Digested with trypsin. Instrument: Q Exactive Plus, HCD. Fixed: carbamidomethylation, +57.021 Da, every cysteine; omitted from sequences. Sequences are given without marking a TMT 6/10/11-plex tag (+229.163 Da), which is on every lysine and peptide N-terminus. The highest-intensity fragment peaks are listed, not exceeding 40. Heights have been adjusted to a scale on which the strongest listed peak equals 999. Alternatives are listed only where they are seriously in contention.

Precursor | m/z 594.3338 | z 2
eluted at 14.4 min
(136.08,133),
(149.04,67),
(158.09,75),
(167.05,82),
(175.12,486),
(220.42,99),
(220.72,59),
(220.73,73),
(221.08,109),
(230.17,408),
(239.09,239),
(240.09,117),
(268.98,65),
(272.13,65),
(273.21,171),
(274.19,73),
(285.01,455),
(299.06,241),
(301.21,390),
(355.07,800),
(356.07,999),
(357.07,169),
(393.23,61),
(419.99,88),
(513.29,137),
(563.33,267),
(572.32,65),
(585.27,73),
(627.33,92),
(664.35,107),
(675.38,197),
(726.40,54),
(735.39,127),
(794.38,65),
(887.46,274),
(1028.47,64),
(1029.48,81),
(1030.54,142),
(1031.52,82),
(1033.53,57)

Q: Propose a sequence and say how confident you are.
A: APDNVSTVR, 99%

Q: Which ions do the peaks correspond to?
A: 175.12 is y1 | 230.17 is whole tag | 301.21 is b1 | 887.46 is y8 | 675.38 is y6 | 273.21 is a1 | 513.29 is b3 | 627.33 is b4 | 158.09 is y1-17 | 274.19 is y2 | 726.40 is b5

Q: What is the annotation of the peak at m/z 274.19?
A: m/z 274.19 is due to y2, that is, the last 2 residues (VR), charge 1+.

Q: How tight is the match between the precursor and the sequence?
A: Expected m/z 594.3327; deviation +1.8 ppm.

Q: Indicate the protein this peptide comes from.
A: Cell shape-determining protein MreB (mreB, A0A6P1ZIH9), residues 63 to 71.

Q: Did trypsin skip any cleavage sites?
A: It has none.